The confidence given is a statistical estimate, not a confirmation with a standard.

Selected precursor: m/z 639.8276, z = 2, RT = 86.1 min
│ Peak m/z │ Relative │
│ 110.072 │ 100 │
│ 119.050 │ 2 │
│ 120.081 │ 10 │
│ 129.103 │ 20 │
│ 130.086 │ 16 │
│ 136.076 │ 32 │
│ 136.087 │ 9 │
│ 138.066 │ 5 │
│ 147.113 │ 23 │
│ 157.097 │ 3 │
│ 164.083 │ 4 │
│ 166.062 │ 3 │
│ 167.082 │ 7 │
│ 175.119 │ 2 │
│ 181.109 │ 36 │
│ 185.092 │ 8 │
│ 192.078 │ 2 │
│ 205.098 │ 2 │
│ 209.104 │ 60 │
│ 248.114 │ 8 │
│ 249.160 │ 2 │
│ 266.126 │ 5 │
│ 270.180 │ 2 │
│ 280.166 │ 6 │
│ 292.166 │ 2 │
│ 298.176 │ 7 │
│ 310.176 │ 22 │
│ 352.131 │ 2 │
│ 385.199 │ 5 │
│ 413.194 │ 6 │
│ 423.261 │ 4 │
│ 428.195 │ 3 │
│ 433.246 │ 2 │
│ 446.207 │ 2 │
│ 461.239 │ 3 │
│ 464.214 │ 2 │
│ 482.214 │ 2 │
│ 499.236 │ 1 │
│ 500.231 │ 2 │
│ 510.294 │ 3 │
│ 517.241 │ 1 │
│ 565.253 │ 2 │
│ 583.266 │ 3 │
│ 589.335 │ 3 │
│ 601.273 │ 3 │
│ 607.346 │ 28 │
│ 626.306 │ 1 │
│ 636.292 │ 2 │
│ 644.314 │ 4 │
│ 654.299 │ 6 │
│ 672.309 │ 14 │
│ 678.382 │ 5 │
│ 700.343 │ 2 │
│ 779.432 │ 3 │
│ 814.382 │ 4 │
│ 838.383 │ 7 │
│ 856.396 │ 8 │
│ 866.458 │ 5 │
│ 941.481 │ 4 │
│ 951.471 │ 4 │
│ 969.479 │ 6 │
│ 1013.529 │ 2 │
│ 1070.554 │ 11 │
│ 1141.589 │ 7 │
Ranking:
1. HAGFSTAPSLYK (firm, 99%)
Molecular formula: C59H87N15O17
Precursor error: +0.2 ppm
Backbone bonds with an ion: 11 of 11
Protein match: Tripartite tricarboxylate transporter family receptor (L490_3794, A0ABR4RB56)
Location: 94-105
Organism: Bordetella bronchiseptica
Specificity: one end was not made by the enzyme
Fragment annotation: [(110.072, "imm H"), (120.081, "imm F"), (129.103, "y1-H2O"), (130.086, "y1-NH3"), (136.076, "imm Y"), (147.113, "y1"), (157.097, "internal-PS-CO"), (167.082, "internal-PS-H2O"), (181.109, "a2"), (185.092, "internal-PS"), (205.098, "internal-GF"), (209.104, "b2"), (248.114, "b3-H2O"), (266.126, "b3"), (280.166, "internal-PSL-H2O"), (292.166, "y2-H2O"), (298.176, "internal-PSL"), (310.176, "y2"), (385.199, "a4"), (413.194, "b4"), (423.261, "y3"), (461.239, "internal-PSLY"), (482.214, "b5-H2O"), (510.294, "y4"), (583.266, "b6-H2O"), (589.335, "y5-H2O"), (601.273, "b6"), (607.346, "y5"), (644.314, "a7"), (654.299, "b7-H2O"), (672.309, "b7"), (678.382, "y6"), (779.432, "y7"), (838.383, "b9-H2O"), (856.396, "b9"), (866.458, "y8"), (941.481, "a10"), (951.471, "b10-H2O"), (969.479, "b10"), (1013.529, "y9"), (1070.554, "y10"), (1141.589, "y11")]

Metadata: The biological material was derived from Bordetella bronchiseptica. The sample: material: cells; medium: Stainer-Scholte medium. Proteins were proteolysed with trypsin. Measurements were performed with Q Exactive as the instrument.